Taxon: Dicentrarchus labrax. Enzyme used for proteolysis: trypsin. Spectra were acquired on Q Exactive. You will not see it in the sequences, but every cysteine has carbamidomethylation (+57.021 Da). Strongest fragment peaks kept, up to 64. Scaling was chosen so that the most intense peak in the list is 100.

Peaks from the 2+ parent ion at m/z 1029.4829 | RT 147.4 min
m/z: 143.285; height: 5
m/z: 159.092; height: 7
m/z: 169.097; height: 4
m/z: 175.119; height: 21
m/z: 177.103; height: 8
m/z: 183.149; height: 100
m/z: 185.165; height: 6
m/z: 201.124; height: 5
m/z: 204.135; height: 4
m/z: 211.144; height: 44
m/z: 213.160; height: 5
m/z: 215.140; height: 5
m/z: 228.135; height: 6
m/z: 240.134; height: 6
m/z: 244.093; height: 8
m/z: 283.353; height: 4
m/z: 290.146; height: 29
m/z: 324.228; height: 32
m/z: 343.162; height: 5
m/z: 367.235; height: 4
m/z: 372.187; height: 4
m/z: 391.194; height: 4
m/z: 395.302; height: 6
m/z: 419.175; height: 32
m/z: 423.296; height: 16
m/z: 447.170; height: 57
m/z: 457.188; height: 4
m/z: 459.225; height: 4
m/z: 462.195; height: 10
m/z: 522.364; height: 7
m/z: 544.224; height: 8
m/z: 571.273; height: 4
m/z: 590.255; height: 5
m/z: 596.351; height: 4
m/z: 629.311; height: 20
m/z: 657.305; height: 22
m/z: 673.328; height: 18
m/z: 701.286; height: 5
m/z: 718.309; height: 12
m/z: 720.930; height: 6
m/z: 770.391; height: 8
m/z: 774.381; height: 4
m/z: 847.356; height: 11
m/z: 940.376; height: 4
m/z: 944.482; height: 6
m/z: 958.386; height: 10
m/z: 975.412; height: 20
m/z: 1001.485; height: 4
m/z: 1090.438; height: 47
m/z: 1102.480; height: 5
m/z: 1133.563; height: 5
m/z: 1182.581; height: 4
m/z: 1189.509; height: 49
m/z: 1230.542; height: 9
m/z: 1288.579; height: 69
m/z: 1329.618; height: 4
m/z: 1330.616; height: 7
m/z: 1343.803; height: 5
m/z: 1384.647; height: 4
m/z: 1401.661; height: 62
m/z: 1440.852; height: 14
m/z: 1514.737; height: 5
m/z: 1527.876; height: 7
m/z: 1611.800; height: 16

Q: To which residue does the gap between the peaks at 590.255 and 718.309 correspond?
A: Gap 128.054: glutamine (Q), residue mass 128.059.

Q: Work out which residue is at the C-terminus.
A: Arginine [R].

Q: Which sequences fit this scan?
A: [-17.0265]-QMGFPIIVVDQEQQGDDR
Match probability: 0.99

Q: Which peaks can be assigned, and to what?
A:
175.119,y(1)
290.146,y(2)
462.195,y(4)
590.255,y(5)
718.309,y(6)
847.356,y(7)
975.412,y(8)
1090.438,y(9)
1189.509,y(10)
1288.579,y(11)
1401.661,y(12)
1514.737,y(13)
1611.800,y(14)
447.170,b(4)
544.224,b(5)
657.305,b(6)
770.391,b(7)
701.286,y(6)-NH3
958.386,y(8)-NH3
1384.647,y(12)-NH3
419.175,a(4)
629.311,a(6)
183.149,internal PI-CO
185.165,internal IV-CO
211.144,internal PI
213.160,internal IV
244.093,internal DQ
324.228,internal PII
343.162,internal VDQ
423.296,internal PIIV
522.364,internal PIIVV

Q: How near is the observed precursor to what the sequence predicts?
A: m/z calculated: 1029.4835. Resulting error: -0.6 ppm.

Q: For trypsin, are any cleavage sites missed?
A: None.

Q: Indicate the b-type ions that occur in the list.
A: b4, b5, b6 and b7.